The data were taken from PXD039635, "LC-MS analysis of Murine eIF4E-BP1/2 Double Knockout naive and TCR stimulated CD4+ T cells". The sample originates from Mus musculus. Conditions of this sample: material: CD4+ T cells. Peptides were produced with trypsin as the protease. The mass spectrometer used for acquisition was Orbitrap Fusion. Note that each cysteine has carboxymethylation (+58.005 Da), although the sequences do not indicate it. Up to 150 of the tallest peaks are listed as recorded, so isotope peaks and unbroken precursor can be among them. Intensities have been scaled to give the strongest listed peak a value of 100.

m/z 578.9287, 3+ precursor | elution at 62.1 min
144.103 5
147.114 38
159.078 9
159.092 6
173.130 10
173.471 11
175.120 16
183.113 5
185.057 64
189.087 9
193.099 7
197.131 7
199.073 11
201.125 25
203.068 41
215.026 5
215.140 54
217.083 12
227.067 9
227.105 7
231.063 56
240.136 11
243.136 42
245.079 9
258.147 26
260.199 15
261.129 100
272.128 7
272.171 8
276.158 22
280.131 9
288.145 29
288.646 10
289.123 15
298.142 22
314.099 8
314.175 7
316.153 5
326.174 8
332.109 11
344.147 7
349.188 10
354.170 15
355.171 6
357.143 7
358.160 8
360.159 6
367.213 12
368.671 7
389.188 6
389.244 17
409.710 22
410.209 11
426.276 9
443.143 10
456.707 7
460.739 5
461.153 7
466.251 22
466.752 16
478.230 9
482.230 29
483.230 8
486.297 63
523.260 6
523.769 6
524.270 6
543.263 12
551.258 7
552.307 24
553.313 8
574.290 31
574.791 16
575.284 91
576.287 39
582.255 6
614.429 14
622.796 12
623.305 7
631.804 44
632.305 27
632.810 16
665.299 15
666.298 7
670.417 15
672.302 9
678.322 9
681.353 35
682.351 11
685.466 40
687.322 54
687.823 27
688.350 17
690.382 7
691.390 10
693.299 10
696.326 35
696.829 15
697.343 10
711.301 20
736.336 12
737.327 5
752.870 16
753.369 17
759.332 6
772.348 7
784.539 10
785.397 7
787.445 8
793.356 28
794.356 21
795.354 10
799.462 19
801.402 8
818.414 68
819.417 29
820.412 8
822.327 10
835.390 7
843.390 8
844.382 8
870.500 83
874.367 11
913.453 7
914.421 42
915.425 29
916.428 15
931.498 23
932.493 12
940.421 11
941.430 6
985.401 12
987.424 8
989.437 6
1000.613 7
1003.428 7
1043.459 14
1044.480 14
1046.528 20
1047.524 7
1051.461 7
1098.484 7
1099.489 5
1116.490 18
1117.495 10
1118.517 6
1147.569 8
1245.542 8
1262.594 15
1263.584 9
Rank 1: DDLEDTDIHEYLEK
Confidence in the match: 99%
Modified residues: none; Formula: C74H111N17O31; Precursor error: +0.6 ppm; Share of listed intensity explained: 35%; Cleavages seen: 12 of 13; Neutral mass: 1733.764 Da; Residues whose order the peaks leave open: none
Explained peaks:
y6: 818.414
b2: 231.063
y11-H2O(2+): 687.322
y10(2+): 631.804
a2: 203.068
y1: 147.114
y5: 681.353
y11(2+): 696.326
y9(2+): 574.290
y6 isotope: 819.417
y11-H2O(2+) isotope: 687.823
y10(2+) isotope: 632.305
y2-H2O: 258.147
y4: 552.307
y7: 931.498
y2: 276.158
y6(2+): 409.710
y7(2+): 466.251
y8: 1046.528
y12(2+) isotope: 753.369
y3: 389.244
y12(2+): 752.870
y9(2+) isotope: 574.791
y10(2+) 2nd isotope: 632.810
y7(2+) isotope: 466.752
y11(2+) isotope: 696.829
y10: 1262.594
y7 isotope: 932.493
y10-H2O(2+): 622.796
int IHEY: 543.263
int DTD: 332.109
y6(2+) isotope: 410.209
y5 isotope: 682.351
int DTD-H2O: 314.099
y4 isotope: 553.313
y9: 1147.569
int EDTD: 461.153
b3: 344.147
y8 isotope: 1047.524
y8(2+) isotope: 524.270
y8(2+): 523.769
a3: 316.153
Another precursor seems to contribute: GTDTVAGIALIK, 2+, precursor 579.84. Ions: b2 159.078, y2 260.199, y6 614.429, y7 685.466, y8 784.539, y10 1000.613